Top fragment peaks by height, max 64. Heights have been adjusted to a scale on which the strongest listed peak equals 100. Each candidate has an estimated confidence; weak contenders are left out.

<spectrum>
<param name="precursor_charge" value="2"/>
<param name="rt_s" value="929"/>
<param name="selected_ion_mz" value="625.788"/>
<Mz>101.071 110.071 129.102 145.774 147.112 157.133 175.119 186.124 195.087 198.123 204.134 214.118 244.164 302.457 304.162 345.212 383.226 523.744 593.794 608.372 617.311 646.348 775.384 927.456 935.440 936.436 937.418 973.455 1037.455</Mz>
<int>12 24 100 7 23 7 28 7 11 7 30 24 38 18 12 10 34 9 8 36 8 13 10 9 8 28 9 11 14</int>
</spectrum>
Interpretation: VNDM[+15.9949]ESNLQGK (confidence 0.99)
Mods: oxidation on M4
Molecular formula: C49H83N15O21S
Calculated mass: 1249.5609 Da
Share of listed intensity explained: 44%
Bond coverage: 5 of 10
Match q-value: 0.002
From protein: G domain-containing protein (107980959, A0A7M7J2Y3)
Protein's organism: Nasonia vitripennis
Measured neutral mass: 1249.561 Da
Annotated peaks: imm Q 101.071; y1-H2O 129.102; y1 147.112; a2 186.124; y2 204.134; b2 214.118; y6 646.348; y7 775.384; y9-CH4SO 973.455; y9 1037.455

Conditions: Material from Nasonia vitripennis was analysed. The enzyme used for digestion was trypsin. MS instrument: Q Exactive HF.